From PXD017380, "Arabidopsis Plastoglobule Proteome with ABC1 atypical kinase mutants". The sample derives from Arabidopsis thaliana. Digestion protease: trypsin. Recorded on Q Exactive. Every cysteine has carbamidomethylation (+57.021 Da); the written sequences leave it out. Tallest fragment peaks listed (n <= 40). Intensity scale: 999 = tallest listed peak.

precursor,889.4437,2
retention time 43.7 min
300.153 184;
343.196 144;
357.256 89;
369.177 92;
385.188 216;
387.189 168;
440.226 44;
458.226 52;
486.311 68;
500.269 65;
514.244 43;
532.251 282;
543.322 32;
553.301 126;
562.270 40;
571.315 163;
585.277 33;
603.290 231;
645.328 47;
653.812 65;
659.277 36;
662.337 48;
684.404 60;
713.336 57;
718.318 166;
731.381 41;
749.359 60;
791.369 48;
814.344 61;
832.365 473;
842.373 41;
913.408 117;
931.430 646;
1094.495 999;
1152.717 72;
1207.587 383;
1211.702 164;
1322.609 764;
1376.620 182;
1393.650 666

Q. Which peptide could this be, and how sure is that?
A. LASLADLYVNDAFGTAH
Confidence: 0.99

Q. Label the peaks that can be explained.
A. 385.188 (y_4) | 532.251 (y_5) | 603.290 (y_6) | 718.318 (y_7) | 832.365 (y_8) | 931.430 (y_9) | 1094.495 (y_10) | 1207.587 (y_11) | 1322.609 (y_12) | 1393.650 (y_13) | 571.315 (b_6) | 684.404 (b_7) | 514.244 (y_5-18) | 585.277 (y_6-18) | 814.344 (y_8-18) | 913.408 (y_9-18) | 1376.620 (y_13-17) | 553.301 (b_6-18) | 387.189 (internal-SLAD)

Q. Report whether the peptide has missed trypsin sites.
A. Count: 0.

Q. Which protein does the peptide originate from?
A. Phosphoglycerate kinase 1, chloroplastic (PGK1, Q9LD57), residues 213 to 229 (other genes whose proteins hold it: 2).

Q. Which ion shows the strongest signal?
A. m/z 1094.495 represents y_10, namely the last 10 residues (YVNDAFGTAH), charge 1+.